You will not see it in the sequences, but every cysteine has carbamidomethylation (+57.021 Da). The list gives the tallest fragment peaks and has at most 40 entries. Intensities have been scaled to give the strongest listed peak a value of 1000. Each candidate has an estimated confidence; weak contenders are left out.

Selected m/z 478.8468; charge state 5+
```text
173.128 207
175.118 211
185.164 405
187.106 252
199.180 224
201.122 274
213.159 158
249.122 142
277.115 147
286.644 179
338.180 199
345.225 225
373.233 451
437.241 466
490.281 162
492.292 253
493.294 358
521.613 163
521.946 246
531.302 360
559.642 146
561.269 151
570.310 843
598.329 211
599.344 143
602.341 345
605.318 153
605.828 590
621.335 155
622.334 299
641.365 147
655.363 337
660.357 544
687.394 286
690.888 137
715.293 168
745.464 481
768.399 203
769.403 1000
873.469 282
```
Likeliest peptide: SLHN[+0.9840]FDIGRETFVWGRPMVK (0.70)
Precursor neutral mass: 2389.198 Da
Ion assignments: 687.394 = y6; 873.469 = y7; 437.241 = y7^2+; 521.613 = y13^3+; 768.399 = y19^3+; 201.122 = b2; 338.180 = b3; 715.293 = b6; 173.128 = a2; 521.946 = y13^3+ M+1

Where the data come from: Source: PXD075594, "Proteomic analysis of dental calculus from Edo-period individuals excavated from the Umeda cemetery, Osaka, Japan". Cleaved with trypsin. Mass spectrometer: Q Exactive Plus. Fragmentation method: HCD.